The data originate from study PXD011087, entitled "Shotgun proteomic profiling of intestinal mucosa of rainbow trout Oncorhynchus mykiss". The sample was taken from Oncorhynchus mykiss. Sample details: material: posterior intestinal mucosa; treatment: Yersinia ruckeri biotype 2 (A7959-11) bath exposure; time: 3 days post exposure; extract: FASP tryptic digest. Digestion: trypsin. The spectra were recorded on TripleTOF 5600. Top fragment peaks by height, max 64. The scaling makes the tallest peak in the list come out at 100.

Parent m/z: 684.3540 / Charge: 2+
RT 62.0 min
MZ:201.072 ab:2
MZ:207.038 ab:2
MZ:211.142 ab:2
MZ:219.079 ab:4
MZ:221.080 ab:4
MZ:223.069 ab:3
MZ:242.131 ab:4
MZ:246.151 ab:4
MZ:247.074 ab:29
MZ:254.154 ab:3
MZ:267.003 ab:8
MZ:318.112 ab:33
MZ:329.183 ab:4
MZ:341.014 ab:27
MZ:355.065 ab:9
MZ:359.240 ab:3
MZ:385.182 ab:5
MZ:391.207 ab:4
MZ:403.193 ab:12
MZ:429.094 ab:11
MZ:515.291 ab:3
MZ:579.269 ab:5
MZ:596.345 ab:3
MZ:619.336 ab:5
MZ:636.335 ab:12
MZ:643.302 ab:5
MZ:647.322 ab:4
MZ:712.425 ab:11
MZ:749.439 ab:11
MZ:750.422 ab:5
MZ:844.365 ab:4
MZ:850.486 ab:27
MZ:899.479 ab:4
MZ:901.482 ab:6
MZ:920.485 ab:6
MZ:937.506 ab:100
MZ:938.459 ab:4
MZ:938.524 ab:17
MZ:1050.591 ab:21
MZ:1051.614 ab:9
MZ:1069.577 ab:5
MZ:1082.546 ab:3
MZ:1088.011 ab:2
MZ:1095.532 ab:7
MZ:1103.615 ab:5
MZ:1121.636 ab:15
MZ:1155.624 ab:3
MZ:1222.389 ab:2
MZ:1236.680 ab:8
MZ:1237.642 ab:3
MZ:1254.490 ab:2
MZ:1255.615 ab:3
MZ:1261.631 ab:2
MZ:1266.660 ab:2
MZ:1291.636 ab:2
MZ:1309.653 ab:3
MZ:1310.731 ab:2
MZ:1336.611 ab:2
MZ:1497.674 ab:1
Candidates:
1. MDAISTINYIAR	confident, 99%
Modified residues: none; Formula: C59H98N16O19S; Calculated monoisotopic mass: 1366.6915 Da; Order not shown by the fragments: N8-Y9, I10-R12
Peak assignments: y3 = 359.240, y5 = 636.335, y6 = 749.439, y7 = 850.486, y8 = 937.506, y9 = 1050.591, y10 = 1121.636, y11 = 1236.680, b2 = 247.074, b3 = 318.112, y8-NH3 = 920.485, y10-H2O = 1103.615, a2 = 219.079, int. TIN = 329.183